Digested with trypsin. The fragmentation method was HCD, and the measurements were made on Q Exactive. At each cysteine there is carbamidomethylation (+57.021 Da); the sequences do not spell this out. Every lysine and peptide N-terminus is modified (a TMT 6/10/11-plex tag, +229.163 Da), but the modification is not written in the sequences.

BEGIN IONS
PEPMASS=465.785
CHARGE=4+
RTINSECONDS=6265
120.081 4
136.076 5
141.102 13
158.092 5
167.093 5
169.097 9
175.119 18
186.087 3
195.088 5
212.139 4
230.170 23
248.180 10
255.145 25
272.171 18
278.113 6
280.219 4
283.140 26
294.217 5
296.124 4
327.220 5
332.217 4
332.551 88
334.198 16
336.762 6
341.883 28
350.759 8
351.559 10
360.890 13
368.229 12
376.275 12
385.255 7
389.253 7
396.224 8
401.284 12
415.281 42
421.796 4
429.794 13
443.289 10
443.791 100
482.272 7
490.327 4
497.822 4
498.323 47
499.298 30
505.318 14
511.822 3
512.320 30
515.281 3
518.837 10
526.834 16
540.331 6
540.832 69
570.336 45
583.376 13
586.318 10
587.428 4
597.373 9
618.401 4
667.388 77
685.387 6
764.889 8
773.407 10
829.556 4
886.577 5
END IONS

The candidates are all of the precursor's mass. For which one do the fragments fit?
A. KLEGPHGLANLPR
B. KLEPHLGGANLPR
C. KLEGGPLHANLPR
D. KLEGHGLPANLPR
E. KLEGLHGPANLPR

(D)
Matching b and y ions: 12 for A, 10 for B, 12 for C, 19 for D and 15 for E.

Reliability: confident
Ion assignments: [(175.119, "y1 +R"), (272.171, "y2 +P"), (385.255, "y3 +L"), (499.298, "y4 +N"), (570.336, "y5 +A"), (667.388, "y6 +P"), (334.198, "y6++"), (587.428, "b1 +K"), (294.217, "b1++"), (350.759, "b2++ +L"), (829.556, "b3 +E"), (415.281, "b3++"), (886.577, "b4 +G"), (443.791, "b4++"), (512.320, "b5++ +H"), (341.883, "b5+++"), (540.832, "b6++ +G"), (360.890, "b6+++"), (597.373, "b7++ +L"), (158.092, "y1-NH3"), (255.145, "y2-NH3"), (368.229, "y3-NH3"), (482.272, "y4-NH3"), (141.102, "PA-CO internal"), (167.093, "GH-CO internal"), (169.097, "PA internal"), (186.087, "AN internal"), (195.088, "GH internal"), (283.140, "PAN internal"), (396.224, "LPAN internal"), (230.170, "cleaved tag")]